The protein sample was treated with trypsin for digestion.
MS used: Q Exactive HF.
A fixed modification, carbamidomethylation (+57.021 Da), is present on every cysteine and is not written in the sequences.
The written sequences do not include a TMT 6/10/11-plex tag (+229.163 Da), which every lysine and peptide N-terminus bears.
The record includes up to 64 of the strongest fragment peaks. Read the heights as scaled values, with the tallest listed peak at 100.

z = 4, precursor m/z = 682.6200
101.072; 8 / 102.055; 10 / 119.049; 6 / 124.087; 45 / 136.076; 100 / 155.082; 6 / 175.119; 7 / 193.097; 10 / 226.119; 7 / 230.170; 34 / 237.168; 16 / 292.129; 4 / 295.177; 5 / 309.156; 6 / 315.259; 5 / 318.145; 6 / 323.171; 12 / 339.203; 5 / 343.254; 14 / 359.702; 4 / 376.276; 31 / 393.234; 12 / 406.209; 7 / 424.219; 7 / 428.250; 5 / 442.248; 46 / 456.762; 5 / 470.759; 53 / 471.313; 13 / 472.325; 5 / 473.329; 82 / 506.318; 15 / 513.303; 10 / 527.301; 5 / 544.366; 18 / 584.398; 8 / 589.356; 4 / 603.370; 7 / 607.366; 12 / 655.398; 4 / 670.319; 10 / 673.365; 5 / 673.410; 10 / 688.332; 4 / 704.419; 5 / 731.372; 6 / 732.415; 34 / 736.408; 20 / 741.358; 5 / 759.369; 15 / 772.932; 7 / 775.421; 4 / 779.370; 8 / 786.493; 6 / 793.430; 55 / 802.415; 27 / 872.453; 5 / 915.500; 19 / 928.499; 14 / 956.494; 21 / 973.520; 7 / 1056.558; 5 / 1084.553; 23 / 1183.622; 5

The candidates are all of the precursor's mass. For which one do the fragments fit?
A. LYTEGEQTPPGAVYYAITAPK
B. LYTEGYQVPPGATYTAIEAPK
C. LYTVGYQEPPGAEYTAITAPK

Choice B (LYTEGYQVPPGATYTAIEAPK). The counts of b and y ions that match are 9 for A, 15 for B and 9 for C.

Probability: 90%
Peak labels:
m/z 101.07: imm Q
m/z 102.06: imm E
m/z 136.08: imm Y
m/z 155.08: internal-PG
m/z 226.12: internal-PGA
m/z 230.17: whole tag
m/z 237.17: y2++
m/z 292.13: internal-YQ
m/z 315.26: a1
m/z 323.17: internal-PPGA
m/z 343.25: b1
m/z 376.28: y1
m/z 424.22: internal-PPGAT
m/z 473.33: y2
m/z 506.32: b2
m/z 544.37: y3
m/z 589.36: b3-H2O
m/z 607.37: b3
m/z 655.40: y4-H2O
m/z 673.41: y4
m/z 736.41: b4
m/z 772.93: y13++
m/z 775.42: b5-H2O
m/z 786.49: y5
m/z 793.43: b5
m/z 928.50: a6
m/z 956.49: b6
m/z 1056.56: a7
m/z 1084.55: b7
m/z 1183.62: b8